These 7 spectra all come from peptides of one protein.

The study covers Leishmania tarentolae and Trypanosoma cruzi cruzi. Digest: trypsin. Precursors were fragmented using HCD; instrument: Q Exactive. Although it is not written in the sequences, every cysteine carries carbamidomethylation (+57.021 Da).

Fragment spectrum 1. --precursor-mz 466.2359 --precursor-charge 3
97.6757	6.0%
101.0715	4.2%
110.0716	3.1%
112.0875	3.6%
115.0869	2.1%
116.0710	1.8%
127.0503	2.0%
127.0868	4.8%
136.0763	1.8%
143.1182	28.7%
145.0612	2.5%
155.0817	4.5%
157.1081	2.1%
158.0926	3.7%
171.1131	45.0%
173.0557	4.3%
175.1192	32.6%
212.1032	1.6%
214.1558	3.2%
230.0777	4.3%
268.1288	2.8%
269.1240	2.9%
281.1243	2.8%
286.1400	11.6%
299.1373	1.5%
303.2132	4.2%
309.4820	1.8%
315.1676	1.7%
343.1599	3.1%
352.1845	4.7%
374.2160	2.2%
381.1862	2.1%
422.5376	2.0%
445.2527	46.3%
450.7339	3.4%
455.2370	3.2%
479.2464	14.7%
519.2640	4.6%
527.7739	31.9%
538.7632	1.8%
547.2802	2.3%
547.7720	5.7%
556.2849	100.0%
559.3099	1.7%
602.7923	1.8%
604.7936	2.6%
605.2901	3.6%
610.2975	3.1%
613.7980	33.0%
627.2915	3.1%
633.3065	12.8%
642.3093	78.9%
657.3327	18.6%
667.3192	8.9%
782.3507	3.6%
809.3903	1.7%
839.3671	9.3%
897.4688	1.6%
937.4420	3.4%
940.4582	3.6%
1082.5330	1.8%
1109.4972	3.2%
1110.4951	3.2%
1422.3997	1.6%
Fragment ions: 101.0715 immonium Q; 112.0875 immonium R-NH3; 127.0503 internal-GS-H2O; 127.0868 internal-GP-CO; 143.1182 a(2); 145.0612 internal-GS; 155.0817 internal-GP; 157.1081 y(1)-H2O; 158.0926 y(1)-NH3; 171.1131 b(2); 173.0557 internal-GD; 175.1192 y(1); 212.1032 internal-GPG; 230.0777 internal-GDG; 268.1288 b(3)-H2O; 286.1400 b(3); 299.1373 internal-GPGS; 315.1676 a(4); 343.1599 b(4); 374.2160 y(3); 445.2527 y(4); 450.7339 y(8) 2+; 479.2464 y(9) 2+; 519.2640 y(10)-NH3 2+; 527.7739 y(10) 2+; 538.7632 b(12)-H2O 2+; 547.2802 y(11)-H2O 2+; 556.2849 y(11) 2+; 602.7923 b(13)-H2O 2+; 604.7936 y(12)-H2O 2+; 605.2901 y(12)-NH3 2+; 610.2975 internal-PGSRPD; 613.7980 y(12) 2+; 633.3065 y(13)-H2O 2+; 642.3093 y(13) 2+; 657.3327 y(6); 940.4582 y(9)-NH3
Top candidate: LGDGPGSRPDAAQR (secure, 99%)

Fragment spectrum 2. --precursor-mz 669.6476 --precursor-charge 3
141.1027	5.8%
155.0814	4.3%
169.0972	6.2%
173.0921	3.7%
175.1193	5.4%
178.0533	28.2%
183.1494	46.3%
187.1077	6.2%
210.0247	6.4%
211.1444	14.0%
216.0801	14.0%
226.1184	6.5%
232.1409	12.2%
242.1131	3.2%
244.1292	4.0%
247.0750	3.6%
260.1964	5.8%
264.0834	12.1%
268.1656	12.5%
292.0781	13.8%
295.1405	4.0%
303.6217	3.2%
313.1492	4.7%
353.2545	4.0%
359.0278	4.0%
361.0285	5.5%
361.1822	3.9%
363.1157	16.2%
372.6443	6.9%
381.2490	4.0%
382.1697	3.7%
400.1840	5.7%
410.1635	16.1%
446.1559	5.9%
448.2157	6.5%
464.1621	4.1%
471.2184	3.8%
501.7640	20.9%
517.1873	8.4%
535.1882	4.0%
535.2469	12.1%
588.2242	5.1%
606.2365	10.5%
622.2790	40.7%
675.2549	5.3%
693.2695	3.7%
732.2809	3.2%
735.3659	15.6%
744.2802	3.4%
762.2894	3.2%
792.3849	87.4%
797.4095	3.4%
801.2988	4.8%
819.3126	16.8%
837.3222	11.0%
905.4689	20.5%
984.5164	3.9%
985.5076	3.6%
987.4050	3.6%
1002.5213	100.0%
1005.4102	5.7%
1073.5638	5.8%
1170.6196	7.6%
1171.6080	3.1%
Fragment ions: 141.1027 internal-PA-CO; 155.0814 internal-GP; 169.0972 internal-PA; 173.0921 internal-AT; 175.1193 y(1); 183.1494 internal-PI-CO; 211.1444 internal-PI; 226.1184 internal-GPA; 232.1409 y(2); 242.1131 internal-SGP; 244.1292 internal-ATA; 264.0834 a(2); 268.1656 internal-PIG; 292.0781 b(2); 313.1492 internal-SGPA; 361.1822 y(3); 363.1157 b(3); 381.2490 internal-PIGL; 446.1559 b(4)-H2O; 448.2157 y(4); 464.1621 b(4); 501.7640 y(10) 2+; 517.1873 b(5)-H2O; 535.2469 y(5); 588.2242 b(6)-H2O; 606.2365 b(6); 622.2790 y(6); 675.2549 b(7)-H2O; 693.2695 b(7); 735.3659 y(7); 762.2894 b(8)-H2O; 792.3849 y(8); 819.3126 b(9)-H2O; 837.3222 b(9); 905.4689 y(9); 984.5164 y(10)-H2O; 987.4050 b(11)-H2O; 1002.5213 y(10); 1005.4102 b(11); 1073.5638 y(11); 1170.6196 y(12)
Top candidate: CMATAASSGPAPIGLSSSEGR (secure, 99%)

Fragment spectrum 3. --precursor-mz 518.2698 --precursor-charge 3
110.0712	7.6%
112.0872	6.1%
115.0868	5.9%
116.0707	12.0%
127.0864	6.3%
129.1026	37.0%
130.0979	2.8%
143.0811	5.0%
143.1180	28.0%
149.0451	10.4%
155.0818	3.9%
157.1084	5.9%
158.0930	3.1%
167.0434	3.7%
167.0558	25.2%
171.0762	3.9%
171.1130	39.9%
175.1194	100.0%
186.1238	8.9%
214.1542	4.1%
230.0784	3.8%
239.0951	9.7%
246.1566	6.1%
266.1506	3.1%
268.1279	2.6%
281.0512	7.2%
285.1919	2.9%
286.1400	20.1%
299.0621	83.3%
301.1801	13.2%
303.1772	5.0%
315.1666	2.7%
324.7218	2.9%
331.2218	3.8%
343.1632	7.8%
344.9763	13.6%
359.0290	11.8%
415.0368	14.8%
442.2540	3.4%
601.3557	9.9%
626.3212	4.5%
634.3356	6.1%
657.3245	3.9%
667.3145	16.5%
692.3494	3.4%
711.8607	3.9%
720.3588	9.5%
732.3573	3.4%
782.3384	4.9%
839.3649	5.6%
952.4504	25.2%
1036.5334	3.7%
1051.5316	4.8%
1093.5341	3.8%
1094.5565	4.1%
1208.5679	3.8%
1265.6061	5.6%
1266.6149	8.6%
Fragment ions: 112.0872 immonium R-NH3; 115.0868 internal-AA-CO; 127.0864 internal-GP-CO; 143.0811 internal-AA; 143.1180 a(2); 155.0818 internal-GP; 157.1084 y(1)-H2O; 158.0930 y(1)-NH3; 171.1130 b(2); 175.1194 y(1); 230.0784 internal-GDG; 268.1279 b(3)-H2O; 286.1400 b(3); 301.1801 y(5) 2+; 315.1666 a(4); 331.2218 y(2); 343.1632 b(4); 442.2540 y(3)-NH3; 601.3557 y(5); 634.3356 y(12) 2+; 720.3588 y(14) 2+; 952.4504 b(10)
Top candidate: LGDGPGSRPDAAQRR (secure, 99%)

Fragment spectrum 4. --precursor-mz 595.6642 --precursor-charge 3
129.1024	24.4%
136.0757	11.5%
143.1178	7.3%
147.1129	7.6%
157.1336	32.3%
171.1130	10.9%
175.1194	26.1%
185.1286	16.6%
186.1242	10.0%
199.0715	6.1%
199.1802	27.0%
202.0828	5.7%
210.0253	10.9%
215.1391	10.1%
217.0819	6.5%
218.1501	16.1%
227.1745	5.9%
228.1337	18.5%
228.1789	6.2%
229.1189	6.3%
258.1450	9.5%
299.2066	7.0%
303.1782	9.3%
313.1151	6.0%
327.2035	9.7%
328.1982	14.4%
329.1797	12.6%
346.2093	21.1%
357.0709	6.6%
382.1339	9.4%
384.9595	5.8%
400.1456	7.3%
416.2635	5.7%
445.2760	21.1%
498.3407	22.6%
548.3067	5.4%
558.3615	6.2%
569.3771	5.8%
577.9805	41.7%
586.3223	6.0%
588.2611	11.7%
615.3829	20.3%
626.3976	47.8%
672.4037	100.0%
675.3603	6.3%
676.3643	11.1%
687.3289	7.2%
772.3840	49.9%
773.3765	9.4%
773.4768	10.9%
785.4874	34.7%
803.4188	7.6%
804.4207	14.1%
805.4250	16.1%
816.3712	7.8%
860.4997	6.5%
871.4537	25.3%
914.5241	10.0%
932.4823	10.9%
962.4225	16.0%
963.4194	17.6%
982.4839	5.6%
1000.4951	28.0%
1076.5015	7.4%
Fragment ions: 129.1024 y(1)-H2O; 143.1178 internal-LG-CO; 147.1129 y(1); 157.1336 a(2); 171.1130 internal-LG; 185.1286 b(2); 186.1242 internal-GK; 199.0715 internal-SE-H2O; 217.0819 internal-SE; 218.1501 y(2); 228.1337 internal-VQ; 229.1189 internal-VE; 299.2066 internal-LGK; 327.2035 internal-GGLV; 328.1982 y(3)-H2O; 329.1797 b(7) 2+; 346.2093 y(3); 445.2760 y(4); 558.3615 y(5); 586.3223 b(6); 615.3829 y(6); 672.4037 y(7); 772.3840 b(8); 785.4874 y(8); 871.4537 b(9); 914.5241 y(9); 982.4839 b(10)-H2O; 1000.4951 b(10)
Top candidate: ALGKSEADVELGGLVQAK (secure, 99%)

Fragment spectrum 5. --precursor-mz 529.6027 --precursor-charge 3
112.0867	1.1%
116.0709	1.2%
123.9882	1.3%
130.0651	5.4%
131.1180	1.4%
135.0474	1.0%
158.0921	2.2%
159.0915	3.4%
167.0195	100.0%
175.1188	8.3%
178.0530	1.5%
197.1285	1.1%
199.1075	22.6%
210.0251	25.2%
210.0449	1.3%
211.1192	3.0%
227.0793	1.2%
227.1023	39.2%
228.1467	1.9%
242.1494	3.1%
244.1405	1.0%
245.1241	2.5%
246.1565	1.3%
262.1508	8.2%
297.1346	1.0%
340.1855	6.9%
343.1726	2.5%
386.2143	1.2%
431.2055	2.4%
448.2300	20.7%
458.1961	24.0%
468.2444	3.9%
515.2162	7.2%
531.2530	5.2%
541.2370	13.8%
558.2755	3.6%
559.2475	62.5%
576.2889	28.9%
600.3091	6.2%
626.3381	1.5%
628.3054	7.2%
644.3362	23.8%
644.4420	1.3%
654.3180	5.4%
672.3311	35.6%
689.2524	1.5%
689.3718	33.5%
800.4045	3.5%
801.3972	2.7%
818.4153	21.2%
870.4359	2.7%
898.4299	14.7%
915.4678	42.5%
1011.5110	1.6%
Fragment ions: 112.0867 immonium R-NH3; 158.0921 y(1)-NH3; 159.0915 immonium W; 175.1188 y(1); 199.1075 internal-PE-CO; 211.1192 b(2)-NH3; 227.1023 internal-PE; 228.1467 b(2); 242.1494 internal-IQ; 244.1405 y(2)-H2O; 245.1241 y(2)-NH3; 262.1508 y(2); 340.1855 internal-IPE; 343.1726 b(3); 431.2055 y(3)-NH3; 448.2300 y(3); 458.1961 b(4); 468.2444 internal-PEIQ; 531.2530 a(5); 541.2370 b(5)-H2O; 558.2755 y(4)-H2O; 559.2475 b(5); 576.2889 y(4); 644.3362 a(6); 654.3180 b(6)-H2O; 672.3311 b(6); 689.3718 y(5); 800.4045 y(6)-H2O; 818.4153 y(6); 870.4359 a(8); 898.4299 b(8); 915.4678 y(7); 1011.5110 b(9)
Top candidate: ARDDTIPEIQWSR (secure, 99%)

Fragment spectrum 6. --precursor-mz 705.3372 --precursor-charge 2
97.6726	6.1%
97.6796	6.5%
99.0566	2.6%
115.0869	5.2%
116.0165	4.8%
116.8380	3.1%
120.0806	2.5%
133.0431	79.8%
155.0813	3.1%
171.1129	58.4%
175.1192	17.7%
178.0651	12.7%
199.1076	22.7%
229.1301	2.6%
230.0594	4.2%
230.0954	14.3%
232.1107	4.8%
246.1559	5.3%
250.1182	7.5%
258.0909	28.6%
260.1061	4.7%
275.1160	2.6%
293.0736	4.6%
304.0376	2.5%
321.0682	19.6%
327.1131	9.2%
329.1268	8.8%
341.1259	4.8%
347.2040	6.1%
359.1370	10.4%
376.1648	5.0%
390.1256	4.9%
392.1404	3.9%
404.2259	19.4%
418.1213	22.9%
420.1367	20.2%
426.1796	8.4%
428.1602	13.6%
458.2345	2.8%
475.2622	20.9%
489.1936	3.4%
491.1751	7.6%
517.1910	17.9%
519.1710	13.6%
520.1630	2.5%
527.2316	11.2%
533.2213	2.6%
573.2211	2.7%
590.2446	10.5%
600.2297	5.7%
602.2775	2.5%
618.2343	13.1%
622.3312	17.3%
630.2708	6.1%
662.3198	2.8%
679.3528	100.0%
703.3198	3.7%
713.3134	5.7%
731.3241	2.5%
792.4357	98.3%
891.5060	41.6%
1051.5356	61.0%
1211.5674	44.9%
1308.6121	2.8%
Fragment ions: 120.0806 immonium F; 133.0431 immonium C(cam); 171.1129 a(2); 175.1192 y(1); 199.1076 b(2); 229.1301 y(2)-NH3; 230.0954 internal-PC-CO; 232.1107 internal-CV-CO; 246.1559 y(2); 258.0909 internal-PC; 260.1061 internal-CV; 293.0736 internal-CC-CO; 321.0682 internal-CC; 341.1259 b(3)-H2O; 347.2040 y(3); 359.1370 b(3); 404.2259 y(4); 418.1213 internal-PCC; 420.1367 internal-CCV; 458.2345 y(5)-NH3; 475.2622 y(5); 491.1751 a(4); 517.1910 internal-PCCV; 519.1710 b(4); 533.2213 internal-CCVL; 590.2446 a(5); 600.2297 b(5)-H2O; 618.2343 b(5); 622.3312 y(6); 630.2708 internal-PCCVL; 662.3198 y(7)-NH3; 679.3528 y(7); 713.3134 b(6)-H2O; 731.3241 b(6); 792.4357 y(8); 891.5060 y(9); 1051.5356 y(10); 1211.5674 y(11); 1308.6121 y(12)
Top candidate: TPCCVLGFAGTAR (secure, 99%)

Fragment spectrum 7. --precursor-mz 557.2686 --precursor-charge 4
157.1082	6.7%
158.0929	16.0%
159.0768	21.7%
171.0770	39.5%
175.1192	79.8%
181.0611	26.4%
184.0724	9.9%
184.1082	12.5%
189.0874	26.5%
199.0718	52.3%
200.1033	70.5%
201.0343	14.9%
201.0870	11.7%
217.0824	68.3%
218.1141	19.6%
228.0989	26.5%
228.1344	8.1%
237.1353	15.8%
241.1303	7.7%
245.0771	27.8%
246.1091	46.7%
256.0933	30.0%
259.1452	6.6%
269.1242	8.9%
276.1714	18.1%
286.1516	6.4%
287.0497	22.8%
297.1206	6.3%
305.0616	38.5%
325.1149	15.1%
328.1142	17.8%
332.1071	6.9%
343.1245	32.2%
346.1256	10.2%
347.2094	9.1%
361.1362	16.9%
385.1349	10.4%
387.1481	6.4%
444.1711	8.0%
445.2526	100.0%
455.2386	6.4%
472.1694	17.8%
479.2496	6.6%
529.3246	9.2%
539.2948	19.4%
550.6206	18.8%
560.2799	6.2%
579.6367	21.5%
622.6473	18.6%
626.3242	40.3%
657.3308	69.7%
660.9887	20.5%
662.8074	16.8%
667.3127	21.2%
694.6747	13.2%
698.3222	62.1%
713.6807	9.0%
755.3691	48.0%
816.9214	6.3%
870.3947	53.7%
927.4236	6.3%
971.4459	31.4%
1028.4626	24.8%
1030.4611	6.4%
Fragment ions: 157.1082 y(1)-H2O; 158.0929 y(1)-NH3; 159.0768 internal-GT; 175.1192 y(1); 189.0874 internal-TD-CO; 199.0718 internal-TD-H2O; 200.1033 internal-AQ; 217.0824 internal-TD; 218.1141 a(3); 228.0989 b(3)-H2O; 245.0771 internal-DE; 246.1091 b(3); 286.1516 y(2)-NH3; 328.1142 internal-TDE-H2O; 332.1071 internal-DES; 343.1245 b(4)-H2O; 346.1256 internal-TDE; 361.1362 b(4); 445.2526 y(4); 472.1694 b(5)-H2O; 479.2496 y(9) 2+; 539.2948 internal-PRLGD; 550.6206 y(16) 3+; 560.2799 y(5); 579.6367 y(17) 3+; 622.6473 y(18) 3+; 657.3308 y(6); 660.9887 y(19) 3+; 694.6747 y(20) 3+; 713.6807 y(21) 3+; 816.9214 y(16)-NH3 2+
Top candidate: SGTDESPRLGDGPGSRPDAAQR (secure, 99%)

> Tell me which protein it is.
Uncharacterized protein (LtaPh_2409400, A0A640KIQ3, Leishmania tarentolae).

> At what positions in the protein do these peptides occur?
TPCCVLGFAGTAR (115-127), ALGKSEADVELGGLVQAK (143-160), SGTDESPRLGDGPGSRPDAAQR (167-188), LGDGPGSRPDAAQR (175-188), LGDGPGSRPDAAQRR (175-189), CMATAASSGPAPIGLSSSEGR (240-260), ARDDTIPEIQWSR (261-273).

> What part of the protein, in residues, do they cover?
Covered residues: 88/344 (26%).